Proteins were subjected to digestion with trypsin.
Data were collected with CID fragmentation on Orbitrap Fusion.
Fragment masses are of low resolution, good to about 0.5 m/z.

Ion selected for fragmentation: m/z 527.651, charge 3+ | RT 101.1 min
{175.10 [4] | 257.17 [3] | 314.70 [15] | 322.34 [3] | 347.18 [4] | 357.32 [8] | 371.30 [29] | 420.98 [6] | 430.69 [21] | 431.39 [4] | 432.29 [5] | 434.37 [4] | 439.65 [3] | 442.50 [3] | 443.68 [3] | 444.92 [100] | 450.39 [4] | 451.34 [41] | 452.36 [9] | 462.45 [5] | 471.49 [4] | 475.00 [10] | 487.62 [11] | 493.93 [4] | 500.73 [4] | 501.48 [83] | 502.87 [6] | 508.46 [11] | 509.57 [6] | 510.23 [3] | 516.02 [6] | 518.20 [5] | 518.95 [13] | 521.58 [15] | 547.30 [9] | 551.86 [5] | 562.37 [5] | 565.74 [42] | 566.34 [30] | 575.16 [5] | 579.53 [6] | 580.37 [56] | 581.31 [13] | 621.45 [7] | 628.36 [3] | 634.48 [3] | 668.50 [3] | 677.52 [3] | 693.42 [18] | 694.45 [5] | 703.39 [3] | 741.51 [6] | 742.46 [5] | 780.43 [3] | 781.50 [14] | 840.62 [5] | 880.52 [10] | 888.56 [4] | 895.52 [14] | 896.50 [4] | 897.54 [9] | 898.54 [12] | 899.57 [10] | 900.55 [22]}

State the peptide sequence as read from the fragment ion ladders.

With m/z 527.651 and charge 3+, the precursor has a neutral mass of 1579.931 Da.

y ladder as read from the C-terminus, with water plus a proton (19.018) as the base:
y1 451.34: +432.32 = K(+304.21)
y2 580.37: +129.03 = E
y3 693.42: +113.05 = L/I
y4 840.62: +147.20 = F
From: last y ion; to: whole peptide (MH+); difference: 740.32 = unidentified residues

Start at 1.007 (a proton) and follow the b series from the N-terminus:
b? 628.36: +627.35 = a gap (could be C(+57.02) + Y, or H + W, after taking off the terminal +304.21, in either order)
b? 741.51: +113.15 = L/I
b? 888.56: +147.05 = F
Whole peptide (MH+, less water) minus the last b ion: 674.37 = unidentified residues

The steps fix <627.35>LFLEK[+304.2071], where a mass stands for residues that they leave open. Leu and Ile weigh the same, so both are written L.

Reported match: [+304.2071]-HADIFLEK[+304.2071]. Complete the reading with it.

The gap of 627.35 is [+304.2071]-HAD, calculated 627.330.
Its calculated mass is 1579.922 Da, and the precursor gives 1579.931.

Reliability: 0.99
Explained peaks: b3++ at 314.70 | b4++ at 371.30 | y4++ at 420.98 | b5++ at 444.92 | y1 at 451.34 | y1 isotope at 452.36 | b6++ at 501.48 | b7++ at 565.74 | y2 at 580.37 | y2 isotope at 581.31 | b3 at 628.36 | y3 at 693.42 | y3 isotope at 694.45 | b4 at 741.51 | y4 at 840.62 | b5 at 888.56